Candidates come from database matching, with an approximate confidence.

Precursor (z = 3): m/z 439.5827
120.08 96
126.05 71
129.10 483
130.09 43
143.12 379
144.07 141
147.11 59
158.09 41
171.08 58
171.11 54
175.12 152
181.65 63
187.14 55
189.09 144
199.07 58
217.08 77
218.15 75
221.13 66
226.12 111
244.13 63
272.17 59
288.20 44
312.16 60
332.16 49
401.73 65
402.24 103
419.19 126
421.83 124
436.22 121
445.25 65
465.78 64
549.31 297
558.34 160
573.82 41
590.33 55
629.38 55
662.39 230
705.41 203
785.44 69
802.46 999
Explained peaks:
120.08  imm(F)
143.12  a2
158.09  y1-NH3
171.11  b2
175.12  y1
189.09  TD-CO internal
199.07  TD-H2O internal
217.08  TD internal
244.13  DK internal
288.20  y2
401.73  y7++
465.78  y8++
558.34  y5
573.82  y10++
705.41  y6
785.44  y7-NH3
802.46  y7
First choice: AVTDKPFGVNIR - confident
Mods: none; Theoretical neutral mass: 1315.7248 Da; Mass error: +1.1 ppm; Explained intensity: 51%; Protein match: (3aS,4S,5R,7aS)-5-hydroxy-7a-methyl-1-oxo-octahydro-1H-indene-4-carboxyl-CoA dehydrogenase (ipdC, P71847); Protein's organism: Mycobacterium tuberculosis; Residues whose order the peaks leave open: A1-V2, T3-D4, G8-N10

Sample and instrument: Source organism: Mycobacterium tuberculosis H37Rv. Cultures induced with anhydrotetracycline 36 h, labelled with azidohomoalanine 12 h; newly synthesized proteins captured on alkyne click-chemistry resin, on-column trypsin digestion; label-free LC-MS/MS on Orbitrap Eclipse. Enzyme: trypsin. The mass spectrometer used for acquisition was Orbitrap Eclipse.